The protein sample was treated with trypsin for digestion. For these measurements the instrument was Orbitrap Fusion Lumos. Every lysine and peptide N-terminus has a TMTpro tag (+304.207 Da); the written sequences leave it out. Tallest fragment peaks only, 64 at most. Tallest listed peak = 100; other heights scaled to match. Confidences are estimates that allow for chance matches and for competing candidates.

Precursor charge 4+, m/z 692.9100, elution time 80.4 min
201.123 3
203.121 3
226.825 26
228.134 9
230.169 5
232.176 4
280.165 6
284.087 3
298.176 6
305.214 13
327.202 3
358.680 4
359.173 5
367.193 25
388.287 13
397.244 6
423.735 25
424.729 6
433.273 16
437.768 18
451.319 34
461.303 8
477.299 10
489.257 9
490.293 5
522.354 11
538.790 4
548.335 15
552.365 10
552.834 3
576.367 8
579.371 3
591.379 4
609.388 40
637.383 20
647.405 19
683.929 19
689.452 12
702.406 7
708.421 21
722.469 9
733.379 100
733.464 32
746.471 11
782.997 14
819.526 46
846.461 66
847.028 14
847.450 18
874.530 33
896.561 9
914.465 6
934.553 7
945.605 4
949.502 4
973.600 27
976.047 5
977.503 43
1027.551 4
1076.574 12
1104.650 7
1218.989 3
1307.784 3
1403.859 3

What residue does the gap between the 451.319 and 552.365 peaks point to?
For a gap of 101.046, the match is threonine (T), with residue mass 101.048.

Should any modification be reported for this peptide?
Nope.

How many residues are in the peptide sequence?
It contains 17 residues.

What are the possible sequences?
1) QGQDLMVQVVKDPLGTK, probability 0.99

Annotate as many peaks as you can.
b4+ at 733.379 | b5+ at 846.461 | y5+ at 819.526 | b6+ at 977.503 | y3+ at 609.388 | y1+ at 451.319 | y8++ at 733.464 | y7++ at 683.929 | int(VKD) at 647.405 | b1+ at 433.273 | int(KD) at 548.335 | y10++ at 847.028 | y9++ at 782.997 | whole tag at 305.214 | b7+ at 1076.574 | int(VVKD) at 746.471 | y2+ at 552.365 | int(VQ) at 228.134 | y4+ at 722.469 | y11++ at 896.561 | y6+ at 934.553 | b2+ at 490.293 | int(MVQ) at 359.173 | a6+ at 949.502 | y3-H2O+ at 591.379 | int(VQV) at 327.202

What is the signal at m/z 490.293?
m/z 490.293 represents b2+, namely the first 2 residues (QG), charge 1+.

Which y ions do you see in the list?
y1, y2, y3, y4, y5, y6, y7, y8, y9, y10 and y11.